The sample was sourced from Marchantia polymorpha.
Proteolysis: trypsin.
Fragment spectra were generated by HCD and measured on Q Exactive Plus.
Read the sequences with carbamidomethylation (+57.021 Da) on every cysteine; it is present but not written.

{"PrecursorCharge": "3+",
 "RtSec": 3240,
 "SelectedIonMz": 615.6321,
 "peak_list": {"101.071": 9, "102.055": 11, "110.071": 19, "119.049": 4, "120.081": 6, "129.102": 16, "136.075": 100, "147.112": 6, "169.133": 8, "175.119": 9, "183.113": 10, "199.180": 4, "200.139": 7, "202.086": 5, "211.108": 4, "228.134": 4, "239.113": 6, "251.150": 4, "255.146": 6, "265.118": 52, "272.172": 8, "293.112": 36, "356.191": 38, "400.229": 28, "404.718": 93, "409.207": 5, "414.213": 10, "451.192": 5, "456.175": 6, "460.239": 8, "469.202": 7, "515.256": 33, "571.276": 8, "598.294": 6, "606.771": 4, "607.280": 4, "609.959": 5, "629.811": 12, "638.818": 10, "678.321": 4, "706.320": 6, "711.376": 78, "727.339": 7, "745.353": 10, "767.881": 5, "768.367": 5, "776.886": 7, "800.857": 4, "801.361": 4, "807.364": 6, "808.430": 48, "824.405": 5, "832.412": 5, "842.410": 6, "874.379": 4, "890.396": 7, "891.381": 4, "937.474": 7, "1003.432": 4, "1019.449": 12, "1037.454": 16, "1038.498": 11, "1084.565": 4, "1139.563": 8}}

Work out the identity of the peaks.
* 101.071 = imm Q
* 102.055 = imm E
* 110.071 = imm H
* 136.075 = imm Y
* 175.119 = y1
* 239.113 = int HT
* 251.150 = int IH
* 255.146 = y2-NH3
* 265.118 = a2
* 272.172 = y2
* 293.112 = b2
* 356.191 = y6++
* 400.229 = y3
* 404.718 = y7++
* 409.207 = int PPVD
* 414.213 = int YIH
* 456.175 = b3
* 460.239 = y8-H2O++
* 469.202 = int HTTE
* 515.256 = y4
* 607.280 = b10-H2O++
* 609.959 = precursor-NH3+++
* 629.811 = y11-H2O++
* 638.818 = y11++
* 678.321 = a5
* 706.320 = b5
* 711.376 = y6
* 767.881 = y13-H2O++
* 768.367 = y13-NH3++
* 776.886 = y13++
* 807.364 = b6
* 808.430 = y7
* 832.412 = y14-H2O++
* 890.396 = b7-H2O
* 937.474 = y8
* 1019.449 = b8-H2O
* 1037.454 = b8
* 1139.563 = y10

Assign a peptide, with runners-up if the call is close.
YEYIHTTEPPVDQPR - high, 99%

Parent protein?
Uncharacterized protein (MARPO_0008s0219, A0A2R6XMZ4), residues 207 to 221.

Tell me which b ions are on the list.
b2, b3, b5, b6 and b8.